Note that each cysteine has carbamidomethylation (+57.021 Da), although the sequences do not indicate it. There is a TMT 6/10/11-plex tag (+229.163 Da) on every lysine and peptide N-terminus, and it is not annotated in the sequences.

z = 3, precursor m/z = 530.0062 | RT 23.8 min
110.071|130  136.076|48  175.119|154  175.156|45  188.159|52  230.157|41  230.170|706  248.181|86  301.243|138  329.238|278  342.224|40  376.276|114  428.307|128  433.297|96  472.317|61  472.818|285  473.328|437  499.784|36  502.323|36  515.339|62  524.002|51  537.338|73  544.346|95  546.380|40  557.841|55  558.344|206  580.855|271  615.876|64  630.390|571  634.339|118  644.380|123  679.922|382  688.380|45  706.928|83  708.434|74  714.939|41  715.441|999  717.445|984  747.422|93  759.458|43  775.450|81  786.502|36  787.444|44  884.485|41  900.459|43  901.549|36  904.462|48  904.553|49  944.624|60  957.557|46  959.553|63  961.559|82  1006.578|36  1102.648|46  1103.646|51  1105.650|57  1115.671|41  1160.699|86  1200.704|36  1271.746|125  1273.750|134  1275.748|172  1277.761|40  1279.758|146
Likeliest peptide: VVSEGGKPK
ID confidence: confident
Molecular formula: C63[13C]12H129N14[15N]3O19; Intensity explained: 40%; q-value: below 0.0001
Ions assigned: 230.170 -> cleaved tag, 301.243 -> a1, 329.238 -> b1, 376.276 -> y1, 428.307 -> b2, 472.818 -> y5 2+, 473.328 -> y2, 515.339 -> b3, 524.002 -> prec-H2O 3+, 537.338 -> y6 2+, 558.344 -> b7 2+, 580.855 -> y7 2+, 630.390 -> y8 2+, 644.380 -> b4, 944.624 -> y5, 1115.671 -> b7, 1160.699 -> y7

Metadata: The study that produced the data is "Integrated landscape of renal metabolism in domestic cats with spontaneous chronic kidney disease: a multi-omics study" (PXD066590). The sample under study is from Felis catus. Enzyme: trypsin. Mass spectrometer: Orbitrap Fusion Lumos.